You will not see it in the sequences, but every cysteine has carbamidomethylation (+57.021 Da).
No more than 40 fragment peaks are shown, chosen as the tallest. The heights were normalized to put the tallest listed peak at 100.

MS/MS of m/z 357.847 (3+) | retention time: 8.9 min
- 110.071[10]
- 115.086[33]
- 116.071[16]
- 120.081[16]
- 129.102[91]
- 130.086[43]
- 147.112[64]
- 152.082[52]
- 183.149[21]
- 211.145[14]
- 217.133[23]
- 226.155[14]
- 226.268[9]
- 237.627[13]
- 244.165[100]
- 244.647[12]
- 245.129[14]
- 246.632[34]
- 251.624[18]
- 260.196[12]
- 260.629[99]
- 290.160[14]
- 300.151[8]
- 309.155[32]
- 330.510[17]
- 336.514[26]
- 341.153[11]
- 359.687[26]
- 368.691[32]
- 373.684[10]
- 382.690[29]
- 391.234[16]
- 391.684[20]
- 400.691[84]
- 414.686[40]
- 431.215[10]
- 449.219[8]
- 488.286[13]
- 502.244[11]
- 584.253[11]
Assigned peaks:
147.11: y1
244.17: y2
391.23: y3
488.29: y4
244.65: y4++
382.69: y6++
584.25: b4
341.15: b5++
414.69: b6++
129.10: y1-H2O
130.09: y1-NH3
226.16: y2-H2O
373.68: y6-H2O++
290.16: b2-H2O
152.08: a1
336.51: precursor-CH4SO+++
110.07: H immonium
120.08: F immonium
Proposed sequence: (ac)-HKEM(ox)PFPK
Match probability: 90%
Modified residues: acetylation on the N-terminus and oxidation on M4 | Explained intensity: 51% | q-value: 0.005 | Protein: Beta-casein (CSN2, P02666) | Protein positions: 121-128 | Order taken from the database: H1-K2, E3-M4

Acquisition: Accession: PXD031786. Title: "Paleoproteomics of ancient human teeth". The sample analysed here came from Homo sapiens. Sample conditions: material: ancient tooth. Protein cleavage by trypsin. For these measurements the instrument was Orbitrap Exploris 480.